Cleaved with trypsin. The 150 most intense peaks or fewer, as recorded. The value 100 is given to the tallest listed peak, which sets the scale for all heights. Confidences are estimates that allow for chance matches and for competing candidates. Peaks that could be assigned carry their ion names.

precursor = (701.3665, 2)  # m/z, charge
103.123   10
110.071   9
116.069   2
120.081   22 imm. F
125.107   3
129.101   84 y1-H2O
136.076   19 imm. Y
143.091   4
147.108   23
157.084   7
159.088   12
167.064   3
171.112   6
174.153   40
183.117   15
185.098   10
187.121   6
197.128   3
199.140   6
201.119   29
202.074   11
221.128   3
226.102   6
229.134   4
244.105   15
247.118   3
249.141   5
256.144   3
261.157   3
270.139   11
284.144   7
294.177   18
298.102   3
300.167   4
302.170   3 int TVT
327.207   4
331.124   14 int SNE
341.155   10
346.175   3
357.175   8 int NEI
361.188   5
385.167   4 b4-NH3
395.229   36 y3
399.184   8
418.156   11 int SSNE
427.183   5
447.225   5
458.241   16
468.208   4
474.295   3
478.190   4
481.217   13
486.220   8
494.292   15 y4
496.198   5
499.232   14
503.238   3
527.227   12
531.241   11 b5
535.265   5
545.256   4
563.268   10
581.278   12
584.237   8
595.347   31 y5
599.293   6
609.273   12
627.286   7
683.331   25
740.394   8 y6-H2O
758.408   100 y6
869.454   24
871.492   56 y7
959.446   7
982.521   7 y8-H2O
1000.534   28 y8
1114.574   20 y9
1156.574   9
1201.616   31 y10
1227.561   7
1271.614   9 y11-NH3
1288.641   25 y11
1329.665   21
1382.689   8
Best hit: LSSNEIYTVTFK
Est. probability: 0.99
Other contenders: -
Mods: none
Elemental formula: C64H100N14O21
Calculated mass: 1400.7187 Da
Cleavages seen: 9 of 11
Neutral mass: 1400.718 Da
Residues the ladder does not order: T10-K12